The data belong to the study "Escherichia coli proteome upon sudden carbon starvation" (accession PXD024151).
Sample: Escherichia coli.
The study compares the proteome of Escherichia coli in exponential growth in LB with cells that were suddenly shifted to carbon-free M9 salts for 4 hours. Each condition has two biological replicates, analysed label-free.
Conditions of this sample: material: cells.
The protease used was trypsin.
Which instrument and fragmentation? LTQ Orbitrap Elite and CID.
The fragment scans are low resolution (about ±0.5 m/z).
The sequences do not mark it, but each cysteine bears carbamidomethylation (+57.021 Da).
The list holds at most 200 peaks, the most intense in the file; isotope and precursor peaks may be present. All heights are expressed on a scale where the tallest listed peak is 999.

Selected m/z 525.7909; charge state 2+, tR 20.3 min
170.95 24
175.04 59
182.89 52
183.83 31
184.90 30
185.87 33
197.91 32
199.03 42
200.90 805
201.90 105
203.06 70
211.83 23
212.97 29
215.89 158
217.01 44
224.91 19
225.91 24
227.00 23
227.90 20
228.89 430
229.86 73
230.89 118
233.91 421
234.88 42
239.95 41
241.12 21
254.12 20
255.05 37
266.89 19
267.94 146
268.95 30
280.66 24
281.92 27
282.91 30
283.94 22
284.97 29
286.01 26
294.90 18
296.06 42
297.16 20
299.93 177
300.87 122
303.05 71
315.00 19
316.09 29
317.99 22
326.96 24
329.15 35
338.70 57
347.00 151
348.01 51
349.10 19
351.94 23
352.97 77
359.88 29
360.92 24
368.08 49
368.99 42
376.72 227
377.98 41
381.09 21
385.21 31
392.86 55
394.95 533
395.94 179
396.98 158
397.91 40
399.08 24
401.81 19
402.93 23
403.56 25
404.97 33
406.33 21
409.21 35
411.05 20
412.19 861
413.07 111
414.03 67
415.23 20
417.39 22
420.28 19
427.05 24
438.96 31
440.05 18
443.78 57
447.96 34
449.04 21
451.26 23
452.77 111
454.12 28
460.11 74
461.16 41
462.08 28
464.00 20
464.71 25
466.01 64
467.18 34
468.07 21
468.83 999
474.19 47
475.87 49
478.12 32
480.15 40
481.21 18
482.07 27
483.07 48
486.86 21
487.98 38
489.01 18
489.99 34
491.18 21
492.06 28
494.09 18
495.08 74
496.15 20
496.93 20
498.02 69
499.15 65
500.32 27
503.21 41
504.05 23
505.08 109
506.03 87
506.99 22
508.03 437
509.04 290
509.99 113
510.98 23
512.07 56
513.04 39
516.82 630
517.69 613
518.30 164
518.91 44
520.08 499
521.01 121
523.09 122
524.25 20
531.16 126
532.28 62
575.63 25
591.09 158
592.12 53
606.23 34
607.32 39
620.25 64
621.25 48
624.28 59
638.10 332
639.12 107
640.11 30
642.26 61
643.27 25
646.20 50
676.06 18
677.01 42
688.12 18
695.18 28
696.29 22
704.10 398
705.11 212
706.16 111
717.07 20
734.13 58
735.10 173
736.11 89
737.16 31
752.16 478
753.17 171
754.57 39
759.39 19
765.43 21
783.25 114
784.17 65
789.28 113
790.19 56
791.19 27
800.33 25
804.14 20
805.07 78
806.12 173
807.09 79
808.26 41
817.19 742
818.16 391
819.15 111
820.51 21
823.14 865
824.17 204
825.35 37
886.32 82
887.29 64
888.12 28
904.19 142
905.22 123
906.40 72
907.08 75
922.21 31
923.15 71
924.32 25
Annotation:
b7 817.19
precursor-H2O++ 516.82
b4 520.08
y2 233.91
b6 704.10
b7 13C 818.16
b6 13C 705.11
b5 591.09
y2-H2O 215.89
y3 347.00
b2 267.94
b8 904.19
y5 531.16
b4 13C 521.01
y7 783.25
b8-H2O 886.32
y7 13C 784.17
b5 13C 592.12
y6 646.20
b3 404.97
Candidates: {"[Gln->pyro-Glu]-QRHDALISK": "secure, 99%"}
Modified residues: cyclisation to pyroglutamate on the N-terminus; Precursor mass error: +5.2 ppm; Matched intensity: 24%; Bond coverage: 7 of 8; Source protein: Guanylate kinase (gmk, Q8XD88); Species: Escherichia coli